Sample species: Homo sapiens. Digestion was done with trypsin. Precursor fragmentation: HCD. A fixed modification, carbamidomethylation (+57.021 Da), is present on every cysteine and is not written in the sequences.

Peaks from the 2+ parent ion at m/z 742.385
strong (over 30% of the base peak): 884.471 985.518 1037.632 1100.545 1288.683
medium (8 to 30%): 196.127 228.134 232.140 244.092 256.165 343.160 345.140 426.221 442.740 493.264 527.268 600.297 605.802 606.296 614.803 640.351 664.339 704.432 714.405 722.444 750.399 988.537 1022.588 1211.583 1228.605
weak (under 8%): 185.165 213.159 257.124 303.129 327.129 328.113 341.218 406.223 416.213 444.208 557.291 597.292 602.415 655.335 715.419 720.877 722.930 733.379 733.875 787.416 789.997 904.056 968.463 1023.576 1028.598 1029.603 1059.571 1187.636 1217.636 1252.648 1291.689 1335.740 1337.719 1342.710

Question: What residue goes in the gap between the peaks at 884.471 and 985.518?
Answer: Gap of 101.047 observed, consistent with residue mass 101.048 for threonine (T).

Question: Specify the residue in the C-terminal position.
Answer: R, that is, arginine.

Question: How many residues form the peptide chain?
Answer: It has 13 residues.

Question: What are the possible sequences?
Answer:
1) [Carbamyl]-LVQDTPFLTGHGR, 0.99

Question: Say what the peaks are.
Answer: 228.134 [int. VQ], 232.140 [y2], 244.092 [int. QD], 256.165 [b2], 327.129 [int. QDT-H2O], 343.160 [int. VQD], 345.140 [int. QDT], 426.221 [y4], 442.740 [y8(2+)], 444.208 [int. VQDT], 493.264 [y9(2+)], 527.268 [y5], 600.297 [b5], 605.802 [y11-H2O(2+)], 606.296 [y11-NH3(2+)], 614.803 [y11(2+)], 640.351 [y6], 655.335 [b12(2+)], 664.339 [y12(2+)], 733.379 [prec-H2O(2+)], 733.875 [prec-NH3(2+)], 787.416 [y7], 884.471 [y8], 985.518 [y9], 1100.545 [y10], 1211.583 [y11-NH3], 1228.605 [y11]